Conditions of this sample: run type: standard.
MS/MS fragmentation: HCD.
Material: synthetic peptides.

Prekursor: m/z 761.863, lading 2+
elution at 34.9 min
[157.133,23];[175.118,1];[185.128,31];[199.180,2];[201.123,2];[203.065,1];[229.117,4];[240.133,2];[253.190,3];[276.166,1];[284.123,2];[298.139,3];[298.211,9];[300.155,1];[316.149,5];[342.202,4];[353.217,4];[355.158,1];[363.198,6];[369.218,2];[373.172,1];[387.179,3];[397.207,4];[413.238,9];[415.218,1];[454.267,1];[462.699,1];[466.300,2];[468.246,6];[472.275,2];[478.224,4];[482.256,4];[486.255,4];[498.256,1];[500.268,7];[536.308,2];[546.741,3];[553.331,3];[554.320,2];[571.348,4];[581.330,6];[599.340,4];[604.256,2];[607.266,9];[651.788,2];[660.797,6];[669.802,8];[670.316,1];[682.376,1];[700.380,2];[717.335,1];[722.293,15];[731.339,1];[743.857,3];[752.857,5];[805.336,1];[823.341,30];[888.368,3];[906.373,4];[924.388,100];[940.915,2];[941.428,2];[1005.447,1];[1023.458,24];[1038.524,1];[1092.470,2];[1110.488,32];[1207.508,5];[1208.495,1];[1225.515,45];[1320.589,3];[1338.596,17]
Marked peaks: 175.118 y1 +R; 276.166 y2 +T; 363.198 y3 +S; 478.224 y4 +D; 607.266 y5 +E; 722.293 y6 +D; 823.341 y7 +T; 924.388 y8 +T; 462.699 y8^2; 1023.458 y9 +V; 1110.488 y10 +S; 1225.515 y11 +D; 1338.596 y12 +L; 669.802 y12^2; 185.128 b2 +AL; 298.211 b3 +L; 413.238 b4 +D; 500.268 b5 +S; 599.340 b6 +V; 700.380 b7 +T; 805.336 y7-H2O; 906.373 y8-H2O; 1005.447 y9-H2O; 1092.470 y10-H2O; 546.741 y10-H2O^2; 1207.508 y11-H2O; 1208.495 y11-NH3; 604.256 y11-H2O^2; 1320.589 y12-H2O; 660.797 y12-H2O^2; 717.335 y13-H2O^2; 482.256 b5-H2O; 581.330 b6-H2O; 682.376 b7-H2O; 157.133 a2; 472.275 a5; 571.348 a6; 752.857 prec-H2O^2; 201.123 int VT; 203.065 int DS; 229.117 int LD; 298.139 int LDS-H2O; 316.149 int LDS; 342.202 int LLD; 415.218 int LDSV
Hits: {"ALLDSVTTDEDSTR": "99%"}
Modified residues: none | Formula: C61H103N17O28 | Theoretical neutral mass: 1521.7158 Da | Share of listed intensity explained: 88% | Neutral mass: 1521.711 Da